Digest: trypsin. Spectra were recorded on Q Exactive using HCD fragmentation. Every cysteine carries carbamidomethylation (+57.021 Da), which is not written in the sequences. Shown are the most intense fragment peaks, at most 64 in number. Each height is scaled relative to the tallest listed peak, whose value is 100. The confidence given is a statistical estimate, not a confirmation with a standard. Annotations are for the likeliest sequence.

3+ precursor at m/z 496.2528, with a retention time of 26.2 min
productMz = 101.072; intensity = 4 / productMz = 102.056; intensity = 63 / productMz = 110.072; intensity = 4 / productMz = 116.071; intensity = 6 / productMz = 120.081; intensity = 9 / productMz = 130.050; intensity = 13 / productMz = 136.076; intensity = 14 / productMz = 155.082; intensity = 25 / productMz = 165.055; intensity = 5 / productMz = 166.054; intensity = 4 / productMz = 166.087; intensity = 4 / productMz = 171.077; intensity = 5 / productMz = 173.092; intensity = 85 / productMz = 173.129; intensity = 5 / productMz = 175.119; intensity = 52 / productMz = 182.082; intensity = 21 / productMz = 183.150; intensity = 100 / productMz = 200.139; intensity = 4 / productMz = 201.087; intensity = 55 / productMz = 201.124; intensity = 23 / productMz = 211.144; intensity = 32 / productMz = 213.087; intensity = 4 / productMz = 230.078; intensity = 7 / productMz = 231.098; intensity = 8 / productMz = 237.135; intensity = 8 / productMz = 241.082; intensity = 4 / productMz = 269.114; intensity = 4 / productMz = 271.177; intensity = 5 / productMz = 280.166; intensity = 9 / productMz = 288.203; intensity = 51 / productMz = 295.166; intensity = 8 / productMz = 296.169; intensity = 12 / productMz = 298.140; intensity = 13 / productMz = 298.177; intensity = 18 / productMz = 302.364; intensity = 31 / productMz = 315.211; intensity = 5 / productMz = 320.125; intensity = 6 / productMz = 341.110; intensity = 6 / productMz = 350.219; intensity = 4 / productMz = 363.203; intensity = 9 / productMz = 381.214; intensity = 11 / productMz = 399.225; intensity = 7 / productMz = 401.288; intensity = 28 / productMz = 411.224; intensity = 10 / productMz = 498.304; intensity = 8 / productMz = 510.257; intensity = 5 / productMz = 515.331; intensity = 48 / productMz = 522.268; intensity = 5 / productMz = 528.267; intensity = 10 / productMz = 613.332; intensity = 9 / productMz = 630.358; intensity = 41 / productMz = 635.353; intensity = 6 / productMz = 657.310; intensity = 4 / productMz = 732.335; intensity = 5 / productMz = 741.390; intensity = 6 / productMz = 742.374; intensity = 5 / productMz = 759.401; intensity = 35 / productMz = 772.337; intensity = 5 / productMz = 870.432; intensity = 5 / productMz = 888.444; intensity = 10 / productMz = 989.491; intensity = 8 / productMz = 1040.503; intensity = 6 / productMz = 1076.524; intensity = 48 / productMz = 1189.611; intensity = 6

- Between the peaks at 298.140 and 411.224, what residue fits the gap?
  A difference of 113.084 is observed; it matches leucine or isoleucine (L/I), residue mass 113.084.

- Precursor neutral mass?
  In daltons, 1485.737, from (m/z − 1.00728) × 3.

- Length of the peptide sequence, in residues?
  13 residues.

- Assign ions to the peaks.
  102.056 Imm-E | 173.092 a2 | 173.129 int. IS-28 | 175.119 y1 | 183.150 int. PI-28 | 201.087 b2 | 201.124 int. IS | 211.144 int. PI | 213.087 int. TE-18 | 230.078 int. DN | 231.098 int. TE | 271.177 y2-17 | 280.166 int. PIS-18 | 288.203 y2 | 298.140 b3 | 298.177 int. PIS | 399.225 int. PIST | 401.288 y3 | 411.224 b4 | 498.304 y4-17 | 515.331 y4 | 528.267 int. PISTE | 613.332 y5-17 | 630.358 y5 | 657.310 int. PISTEE | 741.390 y6-18 | 742.374 y6-17 | 759.401 y6 | 870.432 y7-18 | 888.444 y7 | 989.491 y8 | 1076.524 y9 | 1189.611 y10

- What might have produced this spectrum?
  AEPISTEEDNLIR
Probability: 99%